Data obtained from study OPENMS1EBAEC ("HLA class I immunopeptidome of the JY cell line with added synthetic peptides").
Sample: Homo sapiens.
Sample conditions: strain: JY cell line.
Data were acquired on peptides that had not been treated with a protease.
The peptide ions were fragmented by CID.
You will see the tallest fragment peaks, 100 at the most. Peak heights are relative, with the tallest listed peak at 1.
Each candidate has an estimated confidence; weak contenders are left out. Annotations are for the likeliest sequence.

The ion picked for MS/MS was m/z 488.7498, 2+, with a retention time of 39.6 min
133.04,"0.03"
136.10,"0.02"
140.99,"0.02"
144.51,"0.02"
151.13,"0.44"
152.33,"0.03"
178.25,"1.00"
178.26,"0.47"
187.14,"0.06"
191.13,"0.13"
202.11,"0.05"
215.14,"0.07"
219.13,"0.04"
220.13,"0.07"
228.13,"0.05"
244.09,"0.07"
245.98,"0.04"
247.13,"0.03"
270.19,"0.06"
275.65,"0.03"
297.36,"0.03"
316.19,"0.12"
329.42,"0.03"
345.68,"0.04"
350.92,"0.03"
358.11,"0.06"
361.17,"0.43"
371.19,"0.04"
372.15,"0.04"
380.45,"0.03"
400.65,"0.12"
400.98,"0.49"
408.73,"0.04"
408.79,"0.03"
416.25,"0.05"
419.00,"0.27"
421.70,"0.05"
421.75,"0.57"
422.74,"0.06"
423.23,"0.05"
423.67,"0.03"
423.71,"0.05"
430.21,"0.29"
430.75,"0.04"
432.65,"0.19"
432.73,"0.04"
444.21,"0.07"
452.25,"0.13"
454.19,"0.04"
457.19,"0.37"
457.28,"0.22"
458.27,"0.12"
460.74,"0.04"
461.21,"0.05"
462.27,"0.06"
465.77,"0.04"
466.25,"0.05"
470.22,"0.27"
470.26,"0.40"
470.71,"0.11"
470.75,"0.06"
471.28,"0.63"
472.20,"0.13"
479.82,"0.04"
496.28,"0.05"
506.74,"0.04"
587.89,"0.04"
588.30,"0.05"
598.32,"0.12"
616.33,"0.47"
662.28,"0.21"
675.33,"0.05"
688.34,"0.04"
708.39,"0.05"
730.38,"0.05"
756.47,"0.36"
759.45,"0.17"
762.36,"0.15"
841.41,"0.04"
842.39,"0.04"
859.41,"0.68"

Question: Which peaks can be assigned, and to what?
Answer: 187.14 (a2), 215.14 (b2), 247.13 (y2), 361.17 (y3), 371.19 (b4-H2O), 372.15 (int. QNE), 470.26 (b5-H2O), 472.20 (y4-NH3), 588.30 (y5), 598.32 (b6-H2O), 616.33 (b6), 675.33 (y6), 730.38 (b7), 762.36 (y7), 841.41 (b8-H2O), 842.39 (b8-NH3), 859.41 (b8)

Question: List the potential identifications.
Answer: {"TLSSVQNEV": 0.99}